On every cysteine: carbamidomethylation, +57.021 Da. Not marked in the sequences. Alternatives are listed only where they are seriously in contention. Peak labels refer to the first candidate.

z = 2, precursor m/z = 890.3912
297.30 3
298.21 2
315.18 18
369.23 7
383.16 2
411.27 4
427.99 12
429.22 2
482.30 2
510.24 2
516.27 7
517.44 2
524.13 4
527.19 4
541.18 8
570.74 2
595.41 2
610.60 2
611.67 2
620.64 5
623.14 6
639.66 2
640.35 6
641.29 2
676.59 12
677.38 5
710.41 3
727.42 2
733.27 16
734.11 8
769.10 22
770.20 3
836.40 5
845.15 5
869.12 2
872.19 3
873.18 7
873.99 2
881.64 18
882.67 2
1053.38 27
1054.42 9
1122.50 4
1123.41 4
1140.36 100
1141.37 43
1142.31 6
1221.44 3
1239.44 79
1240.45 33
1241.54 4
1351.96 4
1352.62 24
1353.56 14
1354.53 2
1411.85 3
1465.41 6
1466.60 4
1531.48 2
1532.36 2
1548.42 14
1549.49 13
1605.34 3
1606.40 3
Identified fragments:
1140.36	y9+
1239.44	y10+
1141.37	y9+ 13C
1240.45	y10+ 13C
1053.38	y8+
1352.62	y11+
769.10	y13++
315.18	b3+
881.64	precursor-H2O++
733.27	y6+
1353.56	y11+ 13C
1548.42	b13+
1549.49	b13+ 13C
427.99	b4+
676.59	y11++ or y5+
1054.42	y8+ 13C
541.18	b5+
734.11	y6+ 13C
369.23	y3+
516.27	y4+
623.14	b6-NH3+
640.35	b6+
1122.50	y9-H2O+
524.13	b5-NH3+
411.27	b4-NH3+
527.19	y8++
1221.44	y10-H2O+
710.41	b7-NH3+
1531.48	b13-NH3+
641.29	b6+ 13C
727.42	b7+
570.74	y9++
517.44	y4+ 13C
1532.36	b13-NH3+ 13C
Assignment: NEALIVSCCGCFHGR 99%
Mods: only the fixed ones | Elemental formula: C72H114N24O23S3 | Precursor error: +1.6 ppm | Bonds covered: 10 of 14 | Precursor neutral mass: 1778.768 Da

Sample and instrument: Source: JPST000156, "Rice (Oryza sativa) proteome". The sample under study is from Oryza sativa. Conditions of this sample: material: undifferentiated cultured cells; extract: tryptic digest; fraction: IEF fraction 4. The sample was digested using trypsin. Which instrument? LTQ Orbitrap. Expect fragment mass errors of up to 0.5 m/z.